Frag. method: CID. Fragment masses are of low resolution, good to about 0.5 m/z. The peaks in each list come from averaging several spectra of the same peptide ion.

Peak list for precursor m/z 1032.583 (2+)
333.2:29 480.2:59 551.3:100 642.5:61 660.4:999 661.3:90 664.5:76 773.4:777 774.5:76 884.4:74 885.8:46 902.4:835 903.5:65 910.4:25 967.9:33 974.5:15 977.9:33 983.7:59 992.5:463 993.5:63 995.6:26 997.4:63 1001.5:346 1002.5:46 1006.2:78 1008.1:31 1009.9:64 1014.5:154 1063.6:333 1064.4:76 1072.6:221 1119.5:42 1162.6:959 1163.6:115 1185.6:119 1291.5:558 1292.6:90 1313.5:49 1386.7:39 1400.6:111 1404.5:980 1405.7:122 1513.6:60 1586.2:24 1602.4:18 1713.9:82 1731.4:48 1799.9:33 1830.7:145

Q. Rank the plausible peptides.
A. Q(pyro)AALLALSQIAVEIPTEVSK (very high)

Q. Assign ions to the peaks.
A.
| m/z | ion |
|---|---|
| 333.2 | y3 |
| 480.2 | b5 |
| 551.3 | b6 |
| 660.4 | y6 |
| 661.3 | y6 isotope |
| 664.5 | b7 |
| 773.4 | y7 |
| 774.5 | y7 isotope |
| 884.4 | y8-H2O |
| 902.4 | y8 |
| 903.5 | y8 isotope |
| 974.5 | b10-H2O |
| 992.5 | b10 |
| 993.5 | b10 isotope |
| 1001.5 | y9 |
| 1002.5 | y9 isotope |
| 1063.6 | b11 |
| 1064.4 | b11 isotope |
| 1072.6 | y10 |
| 1162.6 | b12 |
| 1163.6 | b12 isotope |
| 1185.6 | y11 |
| 1291.5 | b13 |
| 1292.6 | b13 isotope |
| 1313.5 | y12 |
| 1386.7 | b14-H2O |
| 1400.6 | y13 |
| 1404.5 | b14 |
| 1405.7 | b14 isotope |
| 1513.6 | y14 |
| 1713.9 | b17-H2O |
| 1830.7 | b18 |

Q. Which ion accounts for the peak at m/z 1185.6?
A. The ion at m/z 1185.6 is y11, corresponding to the last 11 residues (IAVEIPTEVSK), charge 1+.